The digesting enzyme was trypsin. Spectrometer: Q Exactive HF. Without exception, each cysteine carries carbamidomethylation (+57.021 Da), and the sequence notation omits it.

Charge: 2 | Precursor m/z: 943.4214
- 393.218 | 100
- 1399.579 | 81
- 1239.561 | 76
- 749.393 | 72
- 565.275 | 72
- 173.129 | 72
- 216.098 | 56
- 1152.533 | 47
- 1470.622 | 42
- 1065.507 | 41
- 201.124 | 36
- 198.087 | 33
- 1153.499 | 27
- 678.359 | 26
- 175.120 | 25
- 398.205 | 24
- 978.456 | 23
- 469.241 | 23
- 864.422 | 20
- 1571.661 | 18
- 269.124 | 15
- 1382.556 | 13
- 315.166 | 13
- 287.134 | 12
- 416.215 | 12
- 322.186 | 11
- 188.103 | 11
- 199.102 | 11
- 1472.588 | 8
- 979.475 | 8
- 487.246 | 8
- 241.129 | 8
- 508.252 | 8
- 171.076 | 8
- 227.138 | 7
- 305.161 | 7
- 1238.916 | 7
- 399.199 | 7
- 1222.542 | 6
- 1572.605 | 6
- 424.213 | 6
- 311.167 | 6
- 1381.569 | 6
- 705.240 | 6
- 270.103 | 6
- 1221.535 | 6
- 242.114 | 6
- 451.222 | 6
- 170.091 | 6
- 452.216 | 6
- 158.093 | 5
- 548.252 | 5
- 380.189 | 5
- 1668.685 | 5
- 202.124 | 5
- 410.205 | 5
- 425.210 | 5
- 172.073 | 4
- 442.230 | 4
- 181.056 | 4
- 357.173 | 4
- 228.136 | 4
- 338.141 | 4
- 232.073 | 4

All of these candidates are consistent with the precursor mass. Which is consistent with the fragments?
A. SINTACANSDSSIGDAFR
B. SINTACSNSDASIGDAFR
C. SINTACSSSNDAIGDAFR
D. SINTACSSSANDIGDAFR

C

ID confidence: confident, 99%
Explained peaks: 175.12 -> y(1), 322.19 -> y(2), 393.22 -> y(3), 508.25 -> y(4), 565.28 -> y(5), 678.36 -> y(6), 749.39 -> y(7), 864.42 -> y(8), 978.46 -> y(9), 1065.51 -> y(10), 1152.53 -> y(11), 1239.56 -> y(12), 1399.58 -> y(13), 1470.62 -> y(14), 1571.66 -> y(15), 201.12 -> b(2), 315.17 -> b(3), 416.22 -> b(4), 487.25 -> b(5), 158.09 -> y(1)-17, 305.16 -> y(2)-17, 548.25 -> y(5)-17, 1221.54 -> y(12)-18, 1222.54 -> y(12)-17, 1381.57 -> y(13)-18, 1382.56 -> y(13)-17, 1668.69 -> y(16)-17, 398.21 -> b(4)-18, 469.24 -> b(5)-18, 173.13 -> a(2), 188.10 -> int. NT-28, 198.09 -> int. NT-18, 216.10 -> int. NT, 228.14 -> int. IN, 232.07 -> int. AC, 269.12 -> int. NTA-18, 287.13 -> int. NTA